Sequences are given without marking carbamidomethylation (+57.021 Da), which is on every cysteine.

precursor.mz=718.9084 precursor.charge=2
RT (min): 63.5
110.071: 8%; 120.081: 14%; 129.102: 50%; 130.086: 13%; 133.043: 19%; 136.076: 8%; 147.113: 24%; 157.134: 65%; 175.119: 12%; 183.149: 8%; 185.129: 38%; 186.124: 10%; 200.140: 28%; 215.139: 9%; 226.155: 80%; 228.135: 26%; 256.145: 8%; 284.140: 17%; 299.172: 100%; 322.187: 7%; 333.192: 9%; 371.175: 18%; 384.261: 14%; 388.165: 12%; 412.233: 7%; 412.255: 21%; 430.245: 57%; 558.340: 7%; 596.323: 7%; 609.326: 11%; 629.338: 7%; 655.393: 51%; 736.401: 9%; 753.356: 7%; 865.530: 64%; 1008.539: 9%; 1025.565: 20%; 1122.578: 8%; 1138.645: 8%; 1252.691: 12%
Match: AINLCPLPKPWK (prob. 99%)
Theoretical neutral mass: 1435.8010 Da; Error: +0.9 ppm; Bond coverage: 9 of 11; Taxon: Homo sapiens; Precursor neutral mass: 1435.802 Da; Order not shown by the fragments: A1-I2, P6-L7
Annotated peaks: [(147.113, "y1"), (333.192, "y2"), (430.245, "y3"), (558.340, "y4"), (655.393, "y5"), (865.530, "y7"), (1025.565, "y8"), (1138.645, "y9"), (1252.691, "y10"), (185.129, "b2"), (299.172, "b3"), (412.255, "b4"), (129.102, "y1-H2O"), (130.086, "y1-NH3"), (412.233, "y3-H2O"), (1008.539, "y8-NH3"), (157.134, "a2"), (384.261, "a4"), (200.140, "int. IN-CO"), (226.155, "int. PK"), (228.135, "int. IN"), (256.145, "int. PW-CO"), (284.140, "int. PW"), (371.175, "int. LCP"), (388.165, "int. NLC"), (133.043, "C(cam) immonium")]

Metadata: The sample was prepared from Homo sapiens. Recorded for this sample: clinical group: histologically normal; time: adult; material: liver; extract: basic reversed-phase peptide fractionation; method: basic reversed-phase fractionation, LTQ Orbitrap Elite; fraction: 02. The data were collected using HCD fragmentation.